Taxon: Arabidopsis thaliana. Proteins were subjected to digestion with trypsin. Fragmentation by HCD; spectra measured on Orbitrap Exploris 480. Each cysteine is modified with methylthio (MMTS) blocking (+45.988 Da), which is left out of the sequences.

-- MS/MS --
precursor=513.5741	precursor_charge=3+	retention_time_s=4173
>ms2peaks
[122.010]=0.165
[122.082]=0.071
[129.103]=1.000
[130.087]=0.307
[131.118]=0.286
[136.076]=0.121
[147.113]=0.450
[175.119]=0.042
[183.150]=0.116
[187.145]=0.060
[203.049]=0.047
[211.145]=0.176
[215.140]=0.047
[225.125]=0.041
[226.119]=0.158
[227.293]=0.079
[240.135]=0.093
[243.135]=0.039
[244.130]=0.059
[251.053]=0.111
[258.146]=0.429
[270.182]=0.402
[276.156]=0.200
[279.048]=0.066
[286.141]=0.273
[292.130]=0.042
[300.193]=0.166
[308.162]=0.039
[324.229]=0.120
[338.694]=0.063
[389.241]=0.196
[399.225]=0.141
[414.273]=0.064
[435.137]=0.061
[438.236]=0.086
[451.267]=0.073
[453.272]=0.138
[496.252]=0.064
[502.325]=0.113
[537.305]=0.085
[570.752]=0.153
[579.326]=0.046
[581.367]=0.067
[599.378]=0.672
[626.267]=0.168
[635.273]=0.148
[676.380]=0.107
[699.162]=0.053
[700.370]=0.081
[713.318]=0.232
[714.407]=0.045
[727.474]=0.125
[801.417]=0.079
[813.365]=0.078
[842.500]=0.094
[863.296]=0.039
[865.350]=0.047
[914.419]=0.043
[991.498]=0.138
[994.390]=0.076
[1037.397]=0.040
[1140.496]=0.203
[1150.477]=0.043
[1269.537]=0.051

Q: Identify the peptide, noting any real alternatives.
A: LK[+27.9949]ECCDKPLLEK, probability 0.85

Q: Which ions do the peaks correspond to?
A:
| m/z | ion |
|---|---|
| 129.103 | y_1-H2O |
| 130.087 | y_1-NH3 |
| 147.113 | y_1 |
| 183.150 | int(PL-CO) |
| 211.145 | int(PL) |
| 215.140 | int(LE-CO) |
| 225.125 | int(LE-H2O) |
| 243.135 | int(LE) |
| 244.130 | int(DK) |
| 251.053 | int(EC-CO) |
| 258.146 | y_2-H2O |
| 270.182 | b_2 |
| 276.156 | y_2 |
| 279.048 | int(EC) |
| 286.141 | int(K[+27.9949]E) |
| 300.193 | y_5++ |
| 324.229 | int(PLL) |
| 389.241 | y_3 |
| 399.225 | b_3 |
| 435.137 | int(K[+27.9949]EC) |
| 453.272 | int(PLLE) |
| 496.252 | y_8++ |
| 502.325 | y_4 |
| 570.752 | y_9++ |
| 581.367 | y_5-H2O |
| 599.378 | y_5 |
| 626.267 | y_10-H2O++ |
| 635.273 | y_10++ |
| 713.318 | y_11++ |
| 727.474 | y_6 |
| 842.500 | y_7 |
| 991.498 | y_8 |
| 1037.397 | b_8 |
| 1140.496 | y_9 |
| 1150.477 | b_9 |
| 1269.537 | y_10 |

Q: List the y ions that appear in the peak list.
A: y1, y2, y3, y4, y5, y6, y7, y8, y9, y10 and y11.

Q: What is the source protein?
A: Albumin (ALB, P02769, Bos taurus), residues 298 to 309.

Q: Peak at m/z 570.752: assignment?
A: Ion: y_9++. m/z: 570.752. Corresponds to the last 9 residues (CCDKPLLEK), charge 2+.

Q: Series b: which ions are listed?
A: b2, b3, b8 and b9.